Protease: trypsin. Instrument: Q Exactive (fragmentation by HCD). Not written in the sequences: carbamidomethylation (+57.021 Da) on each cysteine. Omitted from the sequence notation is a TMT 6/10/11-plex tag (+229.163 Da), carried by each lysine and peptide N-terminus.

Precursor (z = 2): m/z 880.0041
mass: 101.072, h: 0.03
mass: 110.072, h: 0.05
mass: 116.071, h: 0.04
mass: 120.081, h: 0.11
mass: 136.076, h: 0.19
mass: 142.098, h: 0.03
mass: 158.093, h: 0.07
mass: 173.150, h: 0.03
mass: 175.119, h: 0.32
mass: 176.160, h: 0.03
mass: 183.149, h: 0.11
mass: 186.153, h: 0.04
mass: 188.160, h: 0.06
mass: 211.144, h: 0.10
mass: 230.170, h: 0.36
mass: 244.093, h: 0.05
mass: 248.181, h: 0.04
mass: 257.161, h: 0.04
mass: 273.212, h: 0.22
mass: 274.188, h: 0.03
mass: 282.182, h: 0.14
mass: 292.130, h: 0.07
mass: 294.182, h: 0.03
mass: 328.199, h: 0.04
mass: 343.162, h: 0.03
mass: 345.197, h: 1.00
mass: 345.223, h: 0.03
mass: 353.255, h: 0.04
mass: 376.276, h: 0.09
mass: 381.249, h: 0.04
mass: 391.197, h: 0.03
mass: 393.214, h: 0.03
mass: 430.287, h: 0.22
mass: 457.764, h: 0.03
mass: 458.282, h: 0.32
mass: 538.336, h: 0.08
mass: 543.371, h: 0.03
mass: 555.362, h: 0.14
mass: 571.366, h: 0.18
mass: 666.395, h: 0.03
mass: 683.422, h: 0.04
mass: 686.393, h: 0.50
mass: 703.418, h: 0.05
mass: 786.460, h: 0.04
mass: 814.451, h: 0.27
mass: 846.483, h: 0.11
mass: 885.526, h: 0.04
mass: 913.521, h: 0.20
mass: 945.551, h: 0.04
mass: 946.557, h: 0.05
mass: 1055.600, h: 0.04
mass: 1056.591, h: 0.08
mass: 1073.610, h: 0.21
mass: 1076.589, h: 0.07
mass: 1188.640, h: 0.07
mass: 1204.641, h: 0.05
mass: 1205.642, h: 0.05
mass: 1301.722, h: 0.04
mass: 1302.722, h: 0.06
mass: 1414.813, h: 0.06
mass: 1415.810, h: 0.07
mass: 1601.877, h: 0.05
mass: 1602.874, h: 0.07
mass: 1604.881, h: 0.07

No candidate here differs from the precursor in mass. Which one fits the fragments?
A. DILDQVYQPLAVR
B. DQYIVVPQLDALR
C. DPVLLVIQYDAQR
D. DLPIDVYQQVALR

A, which is DILDQVYQPLAVR. Matched b and y ions per candidate: 19 for A, 3 for B, 3 for C and 5 for D.

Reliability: 0.99
Ions assigned:
101.07,immonium Q
136.08,immonium Y
158.09,y1-NH3
175.12,y1
183.15,internal PL-CO
211.14,internal PL
230.17,intact tag
244.09,internal DQ
257.16,y2-NH3
274.19,y2
282.18,internal PLA
292.13,internal YQ
328.20,y3-NH3
343.16,internal DQV
345.20,b1
345.22,y3
381.25,internal PLAV
391.20,internal QVY
430.29,a2
458.28,b2
538.34,y5-NH3
543.37,a3
555.36,y5
571.37,b3
666.40,y6-NH3
683.42,y6
686.39,b4
786.46,a5
814.45,b5
846.48,y7
885.53,a6
913.52,b6
945.55,y8
946.56,y8 13C
1056.59,y9-NH3
1073.61,y9
1076.59,b7
1188.64,y10
1204.64,b8
1205.64,b8 13C
1301.72,y11
1302.72,y11 13C
1414.81,y12
1415.81,y12 13C